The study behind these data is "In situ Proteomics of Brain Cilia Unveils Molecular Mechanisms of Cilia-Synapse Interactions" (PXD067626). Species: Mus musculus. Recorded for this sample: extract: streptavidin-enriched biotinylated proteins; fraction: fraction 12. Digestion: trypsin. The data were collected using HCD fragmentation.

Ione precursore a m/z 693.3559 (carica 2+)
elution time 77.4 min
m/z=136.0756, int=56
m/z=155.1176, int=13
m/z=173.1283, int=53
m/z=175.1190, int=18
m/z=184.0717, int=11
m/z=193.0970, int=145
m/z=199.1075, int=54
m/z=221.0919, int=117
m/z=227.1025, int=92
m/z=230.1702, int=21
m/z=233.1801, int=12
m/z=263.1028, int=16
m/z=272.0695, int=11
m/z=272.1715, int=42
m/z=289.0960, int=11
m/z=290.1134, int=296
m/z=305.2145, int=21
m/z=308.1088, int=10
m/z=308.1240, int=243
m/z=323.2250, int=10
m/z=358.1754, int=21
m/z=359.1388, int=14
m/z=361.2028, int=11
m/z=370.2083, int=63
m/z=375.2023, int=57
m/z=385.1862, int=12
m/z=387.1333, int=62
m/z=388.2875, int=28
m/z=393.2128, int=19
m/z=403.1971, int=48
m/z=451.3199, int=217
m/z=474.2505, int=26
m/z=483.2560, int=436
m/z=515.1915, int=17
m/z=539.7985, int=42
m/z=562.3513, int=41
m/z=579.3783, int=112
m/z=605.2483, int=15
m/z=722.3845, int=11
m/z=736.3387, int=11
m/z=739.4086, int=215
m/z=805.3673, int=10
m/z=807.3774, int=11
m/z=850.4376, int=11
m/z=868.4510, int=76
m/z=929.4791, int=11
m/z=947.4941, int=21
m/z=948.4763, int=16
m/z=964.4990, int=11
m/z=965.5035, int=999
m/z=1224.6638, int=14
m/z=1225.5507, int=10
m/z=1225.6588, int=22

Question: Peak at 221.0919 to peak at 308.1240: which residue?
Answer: A difference of 87.0321 is observed; it matches serine (S), residue mass 87.0320.

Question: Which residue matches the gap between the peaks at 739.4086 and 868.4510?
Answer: That is a gap of 129.0424, so it matches glutamate (E) (residue mass 129.0426).

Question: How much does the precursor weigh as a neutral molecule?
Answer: 1384.697 Da, the result of (m/z minus 1.00728) times 2.

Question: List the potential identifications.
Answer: GYSIPEC(+57.02)QK(+304.21), probability 0.99

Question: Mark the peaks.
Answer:
- 451.3199: y1
- 579.3783: y2
- 739.4086: y3
- 868.4510: y4
- 965.5035: y5
- 483.2560: y5++
- 539.7985: y6++
- 221.0919: b2
- 308.1240: b3
- 562.3513: y2-NH3
- 722.3845: y3-NH3
- 850.4376: y4-H2O
- 947.4941: y5-H2O
- 948.4763: y5-NH3
- 474.2505: y5-H2O++
- 290.1134: b3-H2O
- 403.1971: b4-H2O
- 193.0970: a2
- 199.1075: int(PE-CO)
- 227.1025: int(PE)
- 289.0960: int(C(+57.02)Q)
- 387.1333: int(PEC(+57.02))
- 515.1915: int(PEC(+57.02)Q)
- 136.0756: imm. Y
- 305.2145: tag ion

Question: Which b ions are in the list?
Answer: b2 and b3.

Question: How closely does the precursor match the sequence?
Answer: m/z (calc) = 693.3563; error = -0.6 ppm.

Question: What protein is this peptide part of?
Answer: Citrate synthase, mitochondrial (Cs, Q9CZU6), residues 95 to 103 (shared; other genes: 1).